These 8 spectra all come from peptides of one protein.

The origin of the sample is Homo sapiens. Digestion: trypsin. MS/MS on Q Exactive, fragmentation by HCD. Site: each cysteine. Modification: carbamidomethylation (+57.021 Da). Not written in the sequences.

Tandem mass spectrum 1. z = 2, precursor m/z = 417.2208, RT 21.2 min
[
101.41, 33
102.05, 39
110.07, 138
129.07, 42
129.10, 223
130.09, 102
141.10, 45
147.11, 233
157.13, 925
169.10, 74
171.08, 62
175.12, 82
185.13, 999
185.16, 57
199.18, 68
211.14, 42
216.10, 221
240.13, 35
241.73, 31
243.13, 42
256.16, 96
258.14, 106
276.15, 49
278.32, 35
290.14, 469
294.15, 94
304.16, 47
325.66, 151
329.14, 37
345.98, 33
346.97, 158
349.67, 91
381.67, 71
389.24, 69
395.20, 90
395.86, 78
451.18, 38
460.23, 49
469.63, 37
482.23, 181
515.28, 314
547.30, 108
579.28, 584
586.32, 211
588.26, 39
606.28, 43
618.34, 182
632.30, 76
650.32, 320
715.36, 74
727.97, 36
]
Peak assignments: 147.11 y1, 276.15 y2, 389.24 y3, 547.30 y5, 618.34 y6, 216.10 b2, 129.10 y1-H2O, 130.09 y1-NH3, 258.14 y2-H2O, 715.36 y7-NH3, 102.05 immonium E
Proposed sequence: TNASALEK, 0.99

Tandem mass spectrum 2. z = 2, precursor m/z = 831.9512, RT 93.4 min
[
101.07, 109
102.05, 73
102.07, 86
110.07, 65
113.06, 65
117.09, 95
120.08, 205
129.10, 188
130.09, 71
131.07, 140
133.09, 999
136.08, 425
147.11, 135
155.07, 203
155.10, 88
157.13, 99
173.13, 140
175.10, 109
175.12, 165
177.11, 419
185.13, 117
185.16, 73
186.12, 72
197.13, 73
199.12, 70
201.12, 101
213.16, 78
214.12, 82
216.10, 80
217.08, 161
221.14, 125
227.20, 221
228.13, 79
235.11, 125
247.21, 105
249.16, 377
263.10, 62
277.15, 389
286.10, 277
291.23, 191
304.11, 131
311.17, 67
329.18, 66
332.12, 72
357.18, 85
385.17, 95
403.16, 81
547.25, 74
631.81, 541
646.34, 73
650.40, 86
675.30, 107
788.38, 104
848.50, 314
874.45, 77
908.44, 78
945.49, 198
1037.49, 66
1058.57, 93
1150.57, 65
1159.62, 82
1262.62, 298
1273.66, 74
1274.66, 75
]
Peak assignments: 147.11 y1, 646.34 y5, 874.45 y7, 945.49 y8, 1058.57 y9, 1159.62 y10, 1273.66 y11, 277.15 b2, 129.10 y1-H2O, 130.09 y1-NH3, 249.16 a2, 311.17 internal LNT-H2O, 329.18 internal LNT, 101.07 immonium Q, 102.05 immonium E, 136.08 immonium Y, 1274.66 y11 isotope
Proposed sequence: YLLNTIADILQEEK, 0.99

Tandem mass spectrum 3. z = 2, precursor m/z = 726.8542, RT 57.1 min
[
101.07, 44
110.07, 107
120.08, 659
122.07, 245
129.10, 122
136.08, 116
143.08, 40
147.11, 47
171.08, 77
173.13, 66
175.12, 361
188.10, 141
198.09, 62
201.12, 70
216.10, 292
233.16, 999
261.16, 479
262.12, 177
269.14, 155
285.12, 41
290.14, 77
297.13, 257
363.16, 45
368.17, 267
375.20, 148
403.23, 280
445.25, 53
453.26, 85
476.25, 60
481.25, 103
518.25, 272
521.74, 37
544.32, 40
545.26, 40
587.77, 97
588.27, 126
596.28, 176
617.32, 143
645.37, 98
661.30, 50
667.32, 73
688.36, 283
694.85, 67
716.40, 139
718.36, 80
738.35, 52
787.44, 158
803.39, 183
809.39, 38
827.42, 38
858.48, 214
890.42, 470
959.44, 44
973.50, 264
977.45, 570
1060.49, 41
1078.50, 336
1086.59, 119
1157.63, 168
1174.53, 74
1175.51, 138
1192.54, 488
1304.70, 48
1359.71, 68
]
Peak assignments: 175.12 y1, 290.14 y2, 403.23 y3, 518.25 y4, 617.32 y5, 688.36 y6, 803.39 y7, 890.42 y8, 977.45 y9, 1078.50 y10, 1192.54 y11, 261.16 b2, 375.20 b3, 476.25 b4, 959.44 y9-H2O, 1060.49 y10-H2O, 1174.53 y11-H2O, 1175.51 y11-NH3, 587.77 y11-H2O 2+, 588.27 y11-NH3 2+, 661.30 y12-H2O 2+, 233.16 a2, 188.10 internal NT-CO, 198.09 internal NT-H2O, 216.10 internal NT, 262.12 internal FN, 363.16 internal FNT, 120.08 immonium F
Proposed sequence: LFNTSSDAVN[Deamidated]LDR, 0.99

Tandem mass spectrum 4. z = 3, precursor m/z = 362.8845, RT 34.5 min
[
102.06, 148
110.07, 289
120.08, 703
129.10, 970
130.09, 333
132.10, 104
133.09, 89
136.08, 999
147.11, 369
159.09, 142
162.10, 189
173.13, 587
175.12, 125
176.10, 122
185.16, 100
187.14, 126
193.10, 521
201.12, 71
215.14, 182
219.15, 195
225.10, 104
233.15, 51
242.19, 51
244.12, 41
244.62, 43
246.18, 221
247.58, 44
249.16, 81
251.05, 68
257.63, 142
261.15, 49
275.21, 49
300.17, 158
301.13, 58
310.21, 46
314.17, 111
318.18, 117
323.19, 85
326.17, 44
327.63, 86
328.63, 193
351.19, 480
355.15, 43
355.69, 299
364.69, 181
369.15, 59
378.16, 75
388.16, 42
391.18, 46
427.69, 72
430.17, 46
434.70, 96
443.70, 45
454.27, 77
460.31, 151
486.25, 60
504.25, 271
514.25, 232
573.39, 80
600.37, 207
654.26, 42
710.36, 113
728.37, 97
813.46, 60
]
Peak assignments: 147.11 y1, 246.18 y2, 460.31 y4, 573.39 y5, 351.19 b3, 176.10 b3 2+, 514.25 b4, 257.63 b4 2+, 314.17 b5 2+, 364.69 b6 2+, 129.10 y1-H2O, 130.09 y1-NH3, 355.69 b6-H2O 2+, 323.19 a3, 110.07 immonium H, 136.08 immonium Y
Proposed sequence: RGHYITIVK, 0.99

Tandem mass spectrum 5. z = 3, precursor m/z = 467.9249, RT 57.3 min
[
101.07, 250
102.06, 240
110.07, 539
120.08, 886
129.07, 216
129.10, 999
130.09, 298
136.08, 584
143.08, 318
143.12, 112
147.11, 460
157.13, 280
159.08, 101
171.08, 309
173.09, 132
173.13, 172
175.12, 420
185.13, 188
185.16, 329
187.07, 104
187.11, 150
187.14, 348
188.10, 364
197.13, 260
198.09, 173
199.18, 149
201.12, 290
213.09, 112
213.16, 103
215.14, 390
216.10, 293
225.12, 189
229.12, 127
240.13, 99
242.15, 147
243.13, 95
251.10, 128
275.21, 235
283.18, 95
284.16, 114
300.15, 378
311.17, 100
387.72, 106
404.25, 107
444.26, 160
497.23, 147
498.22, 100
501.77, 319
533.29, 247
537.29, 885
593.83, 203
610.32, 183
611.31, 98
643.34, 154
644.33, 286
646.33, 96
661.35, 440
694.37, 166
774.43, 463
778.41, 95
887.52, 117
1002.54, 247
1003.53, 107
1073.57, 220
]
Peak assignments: 147.11 y1, 275.21 y2, 404.25 y3, 533.29 y4, 661.35 y5, 774.43 y6, 387.72 y6 2+, 887.52 y7, 444.26 y7 2+, 1002.54 y8, 501.77 y8 2+, 1073.57 y9, 537.29 y9 2+, 593.83 y10 2+, 216.10 b2, 129.10 y1-H2O, 130.09 y1-NH3, 643.34 y5-H2O, 644.33 y5-NH3, 198.09 b2-H2O, 311.17 b3-H2O, 497.23 b5-H2O, 498.22 b5-NH3, 610.32 b6-H2O, 188.10 a2, 300.15 internal IAD, 101.07 immonium Q, 102.06 immonium E
Proposed sequence: NTIADILQEEKK, 0.99

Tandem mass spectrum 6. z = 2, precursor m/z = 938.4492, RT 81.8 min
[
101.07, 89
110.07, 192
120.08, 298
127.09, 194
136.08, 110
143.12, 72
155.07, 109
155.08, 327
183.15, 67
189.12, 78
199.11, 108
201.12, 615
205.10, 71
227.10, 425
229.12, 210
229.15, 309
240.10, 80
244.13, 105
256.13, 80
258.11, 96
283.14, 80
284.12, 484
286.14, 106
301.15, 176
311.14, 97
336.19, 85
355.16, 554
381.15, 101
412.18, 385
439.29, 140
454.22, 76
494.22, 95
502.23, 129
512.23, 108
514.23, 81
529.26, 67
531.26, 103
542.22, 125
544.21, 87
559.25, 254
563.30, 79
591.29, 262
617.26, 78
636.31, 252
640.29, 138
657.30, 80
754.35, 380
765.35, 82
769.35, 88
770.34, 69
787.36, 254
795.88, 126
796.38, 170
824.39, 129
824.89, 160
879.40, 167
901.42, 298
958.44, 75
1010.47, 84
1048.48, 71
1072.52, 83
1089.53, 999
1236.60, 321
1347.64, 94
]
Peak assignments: 189.12 y2, 336.19 y3, 636.31 y5, 765.35 y6, 879.40 y7, 1089.53 y9, 1236.60 y10, 795.88 y13 2+, 824.39 y14 2+, 229.12 b2, 286.14 b3, 512.23 b5, 640.29 b6, 787.36 b7, 1347.64 y11-NH3, 494.22 b5-H2O, 769.35 b7-H2O, 201.12 a2, 127.09 internal GP-CO, 155.08 internal GP, 199.11 internal PE-CO, 205.10 internal FG, 227.10 internal PE, 240.10 internal EQ-H2O, 258.11 internal EQ, 283.14 internal YF-CO, 284.12 internal GPE, 311.14 internal YF, 355.16 internal PEQ, 381.15 internal NEH, 412.18 internal GPEQ, 502.23 internal PEQF, 544.21 internal NEHY, 591.29 internal PINEH, 754.35 internal PINEHY, 101.07 immonium Q, 110.07 immonium H, 120.08 immonium F, 136.08 immonium Y, 796.38 y13 2+ isotope, 824.89 y14 2+ isotope
Proposed sequence: DIGPEQFPINEHYFGL, 0.99

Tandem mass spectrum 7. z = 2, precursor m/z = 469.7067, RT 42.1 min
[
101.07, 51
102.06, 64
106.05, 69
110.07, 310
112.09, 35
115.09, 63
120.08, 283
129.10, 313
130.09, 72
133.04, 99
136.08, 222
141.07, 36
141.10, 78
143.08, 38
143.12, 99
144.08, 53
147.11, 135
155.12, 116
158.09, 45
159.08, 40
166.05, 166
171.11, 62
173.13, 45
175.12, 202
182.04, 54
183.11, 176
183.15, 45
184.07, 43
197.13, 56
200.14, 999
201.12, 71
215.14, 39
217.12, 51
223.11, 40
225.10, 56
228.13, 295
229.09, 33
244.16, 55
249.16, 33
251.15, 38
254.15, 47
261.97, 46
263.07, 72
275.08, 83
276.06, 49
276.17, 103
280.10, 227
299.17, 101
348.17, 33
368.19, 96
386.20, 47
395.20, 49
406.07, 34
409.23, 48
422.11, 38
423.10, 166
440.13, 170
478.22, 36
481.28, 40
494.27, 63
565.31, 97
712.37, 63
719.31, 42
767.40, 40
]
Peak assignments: 166.05 y1, 280.10 y2, 440.13 y3, 228.13 b2, 299.17 b3, 386.20 b4, 102.06 y1-CH4SO, 263.07 y2-NH3, 422.11 y3-H2O, 423.10 y3-NH3, 368.19 b4-H2O, 481.28 b5-H2O, 200.14 a2, 133.04 immonium C(cam)
Proposed sequence: NIASICNM[Oxidation], 0.99

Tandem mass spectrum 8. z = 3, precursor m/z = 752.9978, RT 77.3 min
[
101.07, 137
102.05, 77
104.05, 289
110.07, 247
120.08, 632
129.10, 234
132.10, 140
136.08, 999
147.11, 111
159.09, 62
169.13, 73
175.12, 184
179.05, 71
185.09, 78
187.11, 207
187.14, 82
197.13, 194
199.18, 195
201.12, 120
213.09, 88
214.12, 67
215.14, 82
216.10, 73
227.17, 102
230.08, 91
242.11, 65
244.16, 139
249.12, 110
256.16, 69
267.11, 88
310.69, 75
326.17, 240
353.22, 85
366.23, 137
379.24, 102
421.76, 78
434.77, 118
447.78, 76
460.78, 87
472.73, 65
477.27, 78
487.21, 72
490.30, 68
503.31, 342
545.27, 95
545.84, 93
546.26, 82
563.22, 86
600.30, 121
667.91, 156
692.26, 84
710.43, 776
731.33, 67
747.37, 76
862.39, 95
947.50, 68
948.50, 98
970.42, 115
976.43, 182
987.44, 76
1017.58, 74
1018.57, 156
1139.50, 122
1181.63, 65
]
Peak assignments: 132.10 y1, 545.27 y4, 731.33 y6, 987.44 y8, 487.21 b4, 600.30 b5, 747.37 b6, 862.39 b7, 976.43 b8, 1139.50 b9, 970.42 y8-NH3, 101.07 immonium Q, 102.05 immonium E, 104.05 immonium M, 110.07 immonium H, 120.08 immonium F, 136.08 immonium Y
Proposed sequence: KENDLFDNYMQQDAHEFL, 0.99

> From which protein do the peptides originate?
Ubiquitin carboxyl-terminal hydrolase 46 (USP46, P62068).

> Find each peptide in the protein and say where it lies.
NIASICNM (5-12), TNASALEK (14-21), DIGPEQFPINEHYFGL (22-37), KENDLFDNYMQQDAHEFL (108-125), YLLNTIADILQEEK (127-140), NTIADILQEEKK (130-141), LFNTSSDAVNLDR (282-294), RGHYITIVK (311-319).

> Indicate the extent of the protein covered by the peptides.
87/366 residues (24%).